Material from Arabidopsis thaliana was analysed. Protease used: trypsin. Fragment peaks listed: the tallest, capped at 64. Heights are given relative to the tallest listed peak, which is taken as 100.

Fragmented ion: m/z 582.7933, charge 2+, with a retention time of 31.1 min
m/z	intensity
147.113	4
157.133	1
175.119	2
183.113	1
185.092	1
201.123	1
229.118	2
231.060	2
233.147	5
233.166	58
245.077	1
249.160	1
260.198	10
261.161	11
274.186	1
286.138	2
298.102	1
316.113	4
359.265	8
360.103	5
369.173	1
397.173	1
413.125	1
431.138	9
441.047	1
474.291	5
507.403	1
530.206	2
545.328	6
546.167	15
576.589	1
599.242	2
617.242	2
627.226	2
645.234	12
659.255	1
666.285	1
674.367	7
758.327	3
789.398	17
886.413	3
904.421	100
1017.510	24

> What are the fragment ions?
147.113 (y1); 260.198 (y2); 359.265 (y3); 474.291 (y4); 545.328 (y5); 674.367 (y6); 789.398 (y7); 904.421 (y8); 1017.510 (y9); 261.161 (b2); 886.413 (y8-H2O); 233.166 (a2); 201.123 (LD-CO internal); 229.118 (LD internal); 231.060 (DD internal); 245.077 (DE internal); 286.138 (ADV internal); 298.102 (DEA-H2O internal); 316.113 (DEA internal); 360.103 (DDE internal); 431.138 (DDEA internal)

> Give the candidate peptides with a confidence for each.
FLDDEADVLK
ID confidence: 99%
Alternative assignments: none

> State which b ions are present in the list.
b2.

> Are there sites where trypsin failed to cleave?
None present.

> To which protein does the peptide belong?
Probable alpha,alpha-trehalose-phosphate synthase [UDP-forming] 8 (TPS8, Q0WUI9), residues 820 to 829; it is shared, with other genes numbering 3.

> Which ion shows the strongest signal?
m/z 904.421 is y8: the last 8 residues (DDEADVLK), charge 1+.